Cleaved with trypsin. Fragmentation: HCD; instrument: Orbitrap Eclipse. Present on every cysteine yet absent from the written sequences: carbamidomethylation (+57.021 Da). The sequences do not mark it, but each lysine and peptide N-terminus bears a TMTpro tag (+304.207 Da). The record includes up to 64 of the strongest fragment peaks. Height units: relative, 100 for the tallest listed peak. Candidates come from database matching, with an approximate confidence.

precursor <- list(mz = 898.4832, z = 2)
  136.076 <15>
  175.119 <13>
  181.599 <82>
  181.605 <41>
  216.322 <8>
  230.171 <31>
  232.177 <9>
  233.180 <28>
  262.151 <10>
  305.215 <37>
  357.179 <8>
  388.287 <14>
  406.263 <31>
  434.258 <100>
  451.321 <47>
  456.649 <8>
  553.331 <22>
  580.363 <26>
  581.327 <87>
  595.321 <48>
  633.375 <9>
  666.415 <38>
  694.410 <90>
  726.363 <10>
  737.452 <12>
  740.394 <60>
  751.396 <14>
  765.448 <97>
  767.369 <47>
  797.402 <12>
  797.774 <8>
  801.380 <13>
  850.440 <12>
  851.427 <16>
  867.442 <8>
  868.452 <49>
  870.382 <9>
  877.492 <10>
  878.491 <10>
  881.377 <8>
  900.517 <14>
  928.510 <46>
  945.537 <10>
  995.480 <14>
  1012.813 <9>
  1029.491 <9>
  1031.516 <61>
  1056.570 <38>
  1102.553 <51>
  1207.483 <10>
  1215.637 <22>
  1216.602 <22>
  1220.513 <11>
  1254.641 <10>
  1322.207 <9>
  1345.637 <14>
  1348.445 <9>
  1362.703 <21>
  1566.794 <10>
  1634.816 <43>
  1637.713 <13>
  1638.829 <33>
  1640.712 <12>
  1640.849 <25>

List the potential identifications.
EFLAYQCEK
Confidence: almost certain, 99%
Lower-ranked matches: n/a

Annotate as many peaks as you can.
{"b1": 434.258, "b4": 765.448, "b3": 694.410, "b2": 581.327, "y5": 1031.516, "y3": 740.394, "y6": 1102.553, "y4": 868.452, "y1": 451.321, "b5": 928.510, "a3": 666.415, "b6": 1056.570, "cleaved tag": 305.215, "a1": 406.263, "y2": 580.363, "b7": 1216.602, "a2": 553.331, "y7": 1215.637, "y8": 1362.703, "y4-NH3": 851.427, "immonium Y": 136.076, "b8": 1345.637, "a5": 900.517, "a4": 737.452, "y4-H2O": 850.440}

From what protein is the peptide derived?
V-type proton ATPase subunit B, kidney isoform (Atp6v1b1, Q91YH6), residues 277 to 285; number of other genes with the same peptide: 1.

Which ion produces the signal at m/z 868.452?
m/z 868.452 corresponds to y4, i.e. the last 4 residues (QCEK), charge 1+.